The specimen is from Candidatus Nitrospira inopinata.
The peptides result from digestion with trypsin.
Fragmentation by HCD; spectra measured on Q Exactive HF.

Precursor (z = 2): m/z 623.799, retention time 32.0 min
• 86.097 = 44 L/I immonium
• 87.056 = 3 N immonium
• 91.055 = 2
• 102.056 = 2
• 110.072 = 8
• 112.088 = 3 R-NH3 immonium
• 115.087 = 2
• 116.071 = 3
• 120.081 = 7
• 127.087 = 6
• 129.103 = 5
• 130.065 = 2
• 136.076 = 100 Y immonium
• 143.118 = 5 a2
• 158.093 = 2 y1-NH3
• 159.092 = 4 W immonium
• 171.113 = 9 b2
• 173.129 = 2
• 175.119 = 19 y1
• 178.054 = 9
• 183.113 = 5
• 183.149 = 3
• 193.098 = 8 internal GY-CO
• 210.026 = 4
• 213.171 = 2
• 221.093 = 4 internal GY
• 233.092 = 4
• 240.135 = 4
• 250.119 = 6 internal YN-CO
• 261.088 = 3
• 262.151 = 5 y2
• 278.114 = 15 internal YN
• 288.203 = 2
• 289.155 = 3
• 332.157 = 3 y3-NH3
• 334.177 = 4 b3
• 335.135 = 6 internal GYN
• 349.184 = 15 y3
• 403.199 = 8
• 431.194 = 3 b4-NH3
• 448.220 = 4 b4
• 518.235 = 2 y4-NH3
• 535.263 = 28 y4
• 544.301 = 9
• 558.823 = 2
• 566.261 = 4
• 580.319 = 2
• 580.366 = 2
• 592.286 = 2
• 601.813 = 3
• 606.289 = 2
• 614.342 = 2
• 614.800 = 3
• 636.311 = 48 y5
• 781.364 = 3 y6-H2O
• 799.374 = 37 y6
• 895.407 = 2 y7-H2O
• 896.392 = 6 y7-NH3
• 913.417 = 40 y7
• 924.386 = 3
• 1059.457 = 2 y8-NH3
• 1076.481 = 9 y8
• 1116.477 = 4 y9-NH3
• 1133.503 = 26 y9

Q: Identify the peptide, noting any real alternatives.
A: LGYNYTWSSR
Assignment confidence: 0.99
Could also be: n/a

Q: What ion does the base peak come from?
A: Peak at m/z 136.076, assigned Y immonium: the immonium ion of tyrosine.

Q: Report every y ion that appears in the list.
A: y1, y2, y3, y4, y5, y6, y7, y8 and y9.

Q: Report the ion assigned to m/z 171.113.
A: The annotation at m/z 171.113 is b2, which stands for the first 2 residues (LG), charge 1+.

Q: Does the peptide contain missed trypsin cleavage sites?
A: Count: 0.